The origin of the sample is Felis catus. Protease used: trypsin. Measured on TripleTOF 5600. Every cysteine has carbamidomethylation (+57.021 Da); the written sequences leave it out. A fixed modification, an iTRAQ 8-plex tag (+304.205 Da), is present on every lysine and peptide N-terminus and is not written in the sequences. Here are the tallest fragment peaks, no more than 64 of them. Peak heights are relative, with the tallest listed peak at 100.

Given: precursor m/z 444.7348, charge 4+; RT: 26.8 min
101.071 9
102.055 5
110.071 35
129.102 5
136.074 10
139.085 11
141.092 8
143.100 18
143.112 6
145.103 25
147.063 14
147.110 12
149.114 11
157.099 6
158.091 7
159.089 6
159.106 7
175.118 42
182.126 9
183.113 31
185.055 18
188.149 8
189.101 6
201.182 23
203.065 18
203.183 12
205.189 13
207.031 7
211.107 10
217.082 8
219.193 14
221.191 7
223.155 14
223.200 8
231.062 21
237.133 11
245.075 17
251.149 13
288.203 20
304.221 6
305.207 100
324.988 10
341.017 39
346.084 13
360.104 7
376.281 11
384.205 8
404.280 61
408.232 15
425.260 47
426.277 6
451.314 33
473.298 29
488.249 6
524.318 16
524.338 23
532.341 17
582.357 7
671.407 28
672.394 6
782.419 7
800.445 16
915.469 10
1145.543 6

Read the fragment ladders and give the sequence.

With a charge of 4+, the precursor at m/z 444.7348 amounts to 1774.910 Da as a neutral molecule.

Stepping through the y ions from the C-terminus, beginning from water plus a proton (19.018):
y1 175.118: +156.100 = R
y2 288.203: +113.085 = L/I
y3 425.260: +137.057 = H
y4 524.338: +99.078 = V
y5 671.407: +147.069 = F
y6 800.445: +129.038 = E
y7 915.469: +115.024 = D
Going from the last y ion to the whole peptide (MH+): 860.45 = residues not identified by this step

b series, read from the N-terminus, starting from a proton (1.007):
b1 404.280: +403.273 = V with the terminal +304.21
b2 532.341: +128.061 = Q

Given the precursor mass, the b ion at 532.341 and the y ion at 915.469 break bonds that are 329.11 apart: residues not identified by this step

Combined: VQ(329.11 Da)DEFVHLR. These steps give only the mass of each gap. Each L may be isoleucine.

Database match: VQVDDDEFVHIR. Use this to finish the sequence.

- VDD: calculated 329.122, observed 329.11
Peptide mass: 1774.916 Da (calculated).

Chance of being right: 99%
What each peak is:
101.071  Q immonium
102.055  E immonium
110.071  H immonium
158.091  y1-NH3
175.118  y1
288.203  y2
360.104  int(DDE)
376.281  a1
384.205  int(FVH)
404.280  b1
408.232  y3-NH3
425.260  y3
524.338  y4
532.341  b2
671.407  y5
782.419  y6-H2O
800.445  y6
915.469  y7
1145.543  y9